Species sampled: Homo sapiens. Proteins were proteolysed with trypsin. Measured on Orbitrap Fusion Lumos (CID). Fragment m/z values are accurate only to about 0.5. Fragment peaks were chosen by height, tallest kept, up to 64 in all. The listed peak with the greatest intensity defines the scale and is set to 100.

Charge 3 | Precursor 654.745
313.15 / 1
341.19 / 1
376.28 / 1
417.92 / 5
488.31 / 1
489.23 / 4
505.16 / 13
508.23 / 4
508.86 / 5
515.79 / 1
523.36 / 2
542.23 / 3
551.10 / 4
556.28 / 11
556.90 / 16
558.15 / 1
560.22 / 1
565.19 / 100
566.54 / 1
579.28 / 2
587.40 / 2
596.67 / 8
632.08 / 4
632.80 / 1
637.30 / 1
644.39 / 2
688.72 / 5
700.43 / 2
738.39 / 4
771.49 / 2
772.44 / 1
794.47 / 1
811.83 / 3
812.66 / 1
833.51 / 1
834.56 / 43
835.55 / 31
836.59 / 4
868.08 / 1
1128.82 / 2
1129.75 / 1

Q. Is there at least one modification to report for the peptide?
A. Yes (a TMT 6/10/11-plex tag on K8 and a TMT 6/10/11-plex tag on K13).

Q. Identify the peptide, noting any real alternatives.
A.
* NILFVIAK(tmt)PDVFK(tmt) (99%)

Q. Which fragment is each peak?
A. 417.92 = y5(2+), 556.28 = b8-H2O(2+) or b8-NH3(2+), 565.19 = b8(2+), 587.40 = b5, 596.67 = y6(2+), 632.08 = y7(2+), 688.72 = y8(2+), 700.43 = b6, 771.49 = b7, 772.44 = b7 isotope, 811.83 = y10(2+), 834.56 = y5

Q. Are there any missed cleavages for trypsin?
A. No missed cleavages.

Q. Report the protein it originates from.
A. NAC-alpha domain-containing protein 1 (NACAD, O15069), residues 1442 to 1454.

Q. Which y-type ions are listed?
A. y5, y6, y7, y8 and y10.